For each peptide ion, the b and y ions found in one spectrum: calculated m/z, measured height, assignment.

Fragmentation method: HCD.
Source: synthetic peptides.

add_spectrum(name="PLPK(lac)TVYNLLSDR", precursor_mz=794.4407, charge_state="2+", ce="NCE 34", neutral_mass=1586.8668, mz_array=np.array([175.119,211.144,290.146,377.178,490.262,490.264,603.346,717.389,880.452]), intensity_array=np.array([1.00,0.05,0.11,0.61,0.57,0.57,0.30,0.53,0.44]), assignment=["y1","b2","y2","y3","y4","y8^2+","y5","y6","y7"])

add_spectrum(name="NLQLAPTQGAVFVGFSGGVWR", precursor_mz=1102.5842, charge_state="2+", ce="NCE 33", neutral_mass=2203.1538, mz_array=np.array([175.119,228.134,356.193,361.198,469.277,540.314,574.310,661.342,784.404,808.410,865.432,964.500,1111.568,1210.637,1281.674,1338.695,1466.754,1567.802,1664.854,1735.891,1848.976]), intensity_array=np.array([0.22,0.27,0.79,0.05,0.20,0.05,0.14,0.09,0.07,0.04,0.31,0.16,0.38,0.17,0.07,0.33,0.07,0.04,1.00,0.24,0.07]), assignment=["y1","b2","b3","y2","b4","b5","y5","y6","y15^2+","y7","y8","y9","y10","y11","y12","y13","y14","y15","y16","y17","y18"])

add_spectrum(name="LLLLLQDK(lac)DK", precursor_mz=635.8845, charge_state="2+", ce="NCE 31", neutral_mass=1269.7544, mz_array=np.array([147.113,227.175,340.259,453.344,462.256,566.428,577.283,705.341,818.425,931.509,1044.594,1157.678]), intensity_array=np.array([0.19,1.00,0.37,0.08,0.15,0.04,0.18,0.27,0.51,0.35,0.44,0.03]), assignment=["y1","b2","b3","b4","y3","b5","y4","y5","y6","y7","y8","y9"])

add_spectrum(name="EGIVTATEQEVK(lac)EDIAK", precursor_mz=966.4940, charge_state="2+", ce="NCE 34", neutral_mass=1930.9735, mz_array=np.array([147.113,187.071,218.150,300.155,331.234,399.224,446.261,500.271,571.309,575.304,672.356,775.420,874.488,1003.531,1058.500,1131.589,1260.632,1361.679,1432.717,1533.764,1632.833]), intensity_array=np.array([0.20,0.65,0.30,1.00,0.13,0.14,0.28,0.07,0.08,0.40,0.05,0.65,0.35,0.37,0.05,0.35,0.42,0.72,0.56,0.68,0.12]), assignment=["y1","b2","y2","b3","y3","b4","y4","b5","b6","y5","b7","y6","y7","y8","b10","y9","y10","y11","y12","y13","y14"])

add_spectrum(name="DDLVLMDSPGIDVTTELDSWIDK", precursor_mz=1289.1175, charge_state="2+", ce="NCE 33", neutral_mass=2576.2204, mz_array=np.array([147.113,231.061,262.140,344.145,443.214,561.303,648.335,763.362,1005.489,1306.652]), intensity_array=np.array([0.21,0.18,0.20,1.00,0.44,0.24,0.16,0.13,0.12,0.15]), assignment=["y1","b2","y2","b3","b4","y4","y5","y6","y8","y11"])

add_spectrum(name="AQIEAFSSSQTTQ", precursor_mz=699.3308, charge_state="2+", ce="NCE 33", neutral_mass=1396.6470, mz_array=np.array([147.076,200.103,248.124,313.187,349.172,442.230,513.267]), intensity_array=np.array([0.79,1.00,0.45,0.21,0.14,0.13,0.10]), assignment=["y1","b2","y2","b3","y3","b4","b5"])